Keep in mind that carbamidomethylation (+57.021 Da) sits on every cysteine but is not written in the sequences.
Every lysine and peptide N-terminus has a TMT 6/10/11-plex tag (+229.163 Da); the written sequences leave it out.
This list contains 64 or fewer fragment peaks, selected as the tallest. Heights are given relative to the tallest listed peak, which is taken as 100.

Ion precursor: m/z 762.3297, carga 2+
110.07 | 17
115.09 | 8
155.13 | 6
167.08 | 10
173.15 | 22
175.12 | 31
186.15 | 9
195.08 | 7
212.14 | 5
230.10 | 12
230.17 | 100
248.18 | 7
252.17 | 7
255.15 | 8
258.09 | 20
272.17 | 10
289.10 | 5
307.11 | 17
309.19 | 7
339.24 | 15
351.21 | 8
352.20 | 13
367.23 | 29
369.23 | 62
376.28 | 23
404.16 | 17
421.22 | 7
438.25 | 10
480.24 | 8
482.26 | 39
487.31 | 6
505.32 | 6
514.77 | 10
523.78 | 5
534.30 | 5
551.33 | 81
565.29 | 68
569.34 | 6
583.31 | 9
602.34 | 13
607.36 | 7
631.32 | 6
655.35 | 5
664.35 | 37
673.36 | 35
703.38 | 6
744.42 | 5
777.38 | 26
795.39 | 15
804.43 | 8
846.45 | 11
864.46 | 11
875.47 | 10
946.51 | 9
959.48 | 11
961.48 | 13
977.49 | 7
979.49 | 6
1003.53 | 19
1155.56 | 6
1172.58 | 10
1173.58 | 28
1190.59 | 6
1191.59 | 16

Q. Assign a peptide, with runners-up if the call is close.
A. HDT(+79.97)PDLS(+79.97)PPR
Match confidence: firm
Alternative assignments: none close

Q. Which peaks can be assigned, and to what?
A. 110.07 immonium H | 175.12 y1 | 230.17 intact tag | 255.15 y2-NH3 | 272.17 y2 | 339.24 a1 | 351.21 y3-H2O | 352.20 y3-NH3 | 367.23 b1 | 369.23 y3 | 438.25 y4-H3PO4 | 482.26 b2 | 551.33 y5-H3PO4 | 565.29 b3-H3PO4 | 777.38 b5-H3PO4